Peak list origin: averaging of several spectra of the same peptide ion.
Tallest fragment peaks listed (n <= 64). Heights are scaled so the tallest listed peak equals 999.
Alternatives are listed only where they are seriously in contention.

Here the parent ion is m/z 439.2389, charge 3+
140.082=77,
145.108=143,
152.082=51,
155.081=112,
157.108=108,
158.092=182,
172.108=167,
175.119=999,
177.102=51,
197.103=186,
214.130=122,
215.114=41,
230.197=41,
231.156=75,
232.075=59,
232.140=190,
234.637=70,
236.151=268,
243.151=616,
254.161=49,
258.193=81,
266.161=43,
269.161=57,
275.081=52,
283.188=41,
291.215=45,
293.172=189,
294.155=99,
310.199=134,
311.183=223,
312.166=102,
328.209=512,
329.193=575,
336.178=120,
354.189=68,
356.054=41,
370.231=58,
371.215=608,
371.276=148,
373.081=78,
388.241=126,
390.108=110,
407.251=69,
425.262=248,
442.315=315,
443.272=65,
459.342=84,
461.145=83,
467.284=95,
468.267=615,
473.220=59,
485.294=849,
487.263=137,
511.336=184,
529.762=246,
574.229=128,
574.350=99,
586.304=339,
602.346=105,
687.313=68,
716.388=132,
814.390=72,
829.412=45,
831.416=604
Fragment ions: intact tag 145.108 | int(PG) 155.081 | y_1-H2O 157.108 | y_1-NH3 158.092 | y_1 175.119 | int(GR) 214.130 | a_1 230.197 | int(AC(cam)) 232.075 | y_4-NH3++ 234.637 | y_4++ 243.151 | b_1 258.193 | int(C(cam)N) 275.081 | int(PGR) 311.183 | y_3-H2O 370.231 | y_3-NH3 371.215 | b_2 371.276 | y_3 388.241 | int(C(cam)ND) 390.108 | b_3 442.315 | int(AC(cam)ND) 461.145 | y_4-H2O 467.284 | y_4-NH3 468.267 | y_8++ 473.220 | y_4 485.294 | y_9++ 529.762 | a_4 574.350 | b_4 602.346 | b_5 716.388 | b_6-NH3 814.390 | b_6 831.416
Candidate sequences:
1) (itraq4)-ILAC(cam)NDPGRR [0.99]
Modified residues: an iTRAQ 4-plex tag on the N-terminus and carbamidomethylation on C4; Share of listed intensity explained: 61%; Bonds covered: 8 of 9; Stretches of unproven order: G8-R9

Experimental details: Species sampled: Plasmodium falciparum. The fragments were produced by HCD.